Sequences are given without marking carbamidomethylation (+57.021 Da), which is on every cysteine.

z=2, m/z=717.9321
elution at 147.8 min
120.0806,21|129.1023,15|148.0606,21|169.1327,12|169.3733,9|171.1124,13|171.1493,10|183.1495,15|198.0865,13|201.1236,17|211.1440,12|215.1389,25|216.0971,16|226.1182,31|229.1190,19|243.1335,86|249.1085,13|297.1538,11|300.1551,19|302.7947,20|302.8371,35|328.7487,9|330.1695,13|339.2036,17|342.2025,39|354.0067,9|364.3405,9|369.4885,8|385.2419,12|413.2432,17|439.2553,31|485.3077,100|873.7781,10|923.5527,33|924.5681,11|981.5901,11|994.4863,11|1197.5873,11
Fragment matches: {"y4": 485.3077, "b2": 243.1335, "b3": 342.2025, "y8": 923.5527, "internal PLLD": 439.2553, "a2": 215.1389, "internal EVA": 300.1551, "b4": 413.2432, "internal PQL": 339.2036, "y1-H2O": 129.1023, "a4": 385.2419}
Proposed sequence: IEVAVPLLDPQLK
Confidence: 90%
PTMs: none
Mass error: +0.2 ppm
Bond coverage: 5 of 12
Species: Proteus mirabilis
Order not fixed by the main ion series: I1-E2, P6-D9, P10-K13

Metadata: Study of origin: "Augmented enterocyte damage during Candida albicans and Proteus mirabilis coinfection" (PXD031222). Organisms in this study: Candida albicans and Proteus mirabilis HI4320. Recorded for this sample: strain: HI4320; medium: KBM cell culture medium; treatment: none (unconditioned medium); time: 5 h. The peptides result from digestion with trypsin. The measurements were made on Q Exactive HF.